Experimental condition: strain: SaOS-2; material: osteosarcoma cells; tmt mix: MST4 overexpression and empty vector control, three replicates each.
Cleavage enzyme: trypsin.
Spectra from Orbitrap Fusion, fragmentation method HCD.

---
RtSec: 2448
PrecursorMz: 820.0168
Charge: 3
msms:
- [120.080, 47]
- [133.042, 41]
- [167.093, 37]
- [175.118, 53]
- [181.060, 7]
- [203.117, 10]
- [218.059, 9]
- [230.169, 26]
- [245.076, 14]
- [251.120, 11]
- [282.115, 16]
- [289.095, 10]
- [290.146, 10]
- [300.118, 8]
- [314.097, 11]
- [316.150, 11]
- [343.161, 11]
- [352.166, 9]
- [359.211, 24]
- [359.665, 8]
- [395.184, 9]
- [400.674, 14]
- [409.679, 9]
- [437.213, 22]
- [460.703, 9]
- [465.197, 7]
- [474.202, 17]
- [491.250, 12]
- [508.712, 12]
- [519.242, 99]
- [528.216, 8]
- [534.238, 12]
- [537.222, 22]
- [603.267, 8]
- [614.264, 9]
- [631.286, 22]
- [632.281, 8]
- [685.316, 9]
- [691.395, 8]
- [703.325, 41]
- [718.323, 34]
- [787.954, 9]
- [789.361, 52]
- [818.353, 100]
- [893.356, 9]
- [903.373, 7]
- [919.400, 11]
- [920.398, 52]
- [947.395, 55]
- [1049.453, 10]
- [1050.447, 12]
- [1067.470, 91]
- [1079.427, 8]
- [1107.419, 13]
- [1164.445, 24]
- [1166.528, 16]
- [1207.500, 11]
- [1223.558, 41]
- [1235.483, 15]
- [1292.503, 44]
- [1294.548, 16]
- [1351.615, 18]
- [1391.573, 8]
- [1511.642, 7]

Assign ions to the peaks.
175.118 (y1 +R), 290.146 (y2 +D), 437.213 (y3 +F), 316.150 (y4^2+ +H(cam)), 718.323 (y5 +S), 359.665 (y5^2+), 789.361 (y6 +A), 395.184 (y6^2+), 920.398 (y7 +M), 460.703 (y7^2+), 1067.470 (y8 +F), 534.238 (y8^2+), 1166.528 (y9 +V), 1223.558 (y10 +G), 1351.615 (y12 +GA), 1511.642 (y13 +C(cam)), 359.211 (b1 +(tmt)-E), 519.242 (b2 +C(cam)), 703.325 (b4 +PS), 818.353 (b5 +D), 947.395 (b6 +E), 1107.419 (b7 +C(cam)), 1164.445 (b8 +G), 1235.483 (b9 +A), 1292.503 (b10 +G), 1391.573 (b11 +V), 614.264 (y4-NH3), 903.373 (y7-NH3), 1049.453 (y8-H2O), 1050.447 (y8-NH3), 685.316 (b4-H2O), 491.250 (a2), 919.400 (a6), 1079.427 (a7), 218.059 (int(C(cam)G)), 245.076 (int(DE)), 289.095 (int(C(cam)GA)), 300.118 (int(PSD)), 120.080 (imm. F), 133.042 (imm. C(cam)), 230.169 (whole tag)

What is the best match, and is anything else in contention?
1) (tmt)-EC(cam)PSDEC(cam)GAGVFMASH(cam)FDR: 90%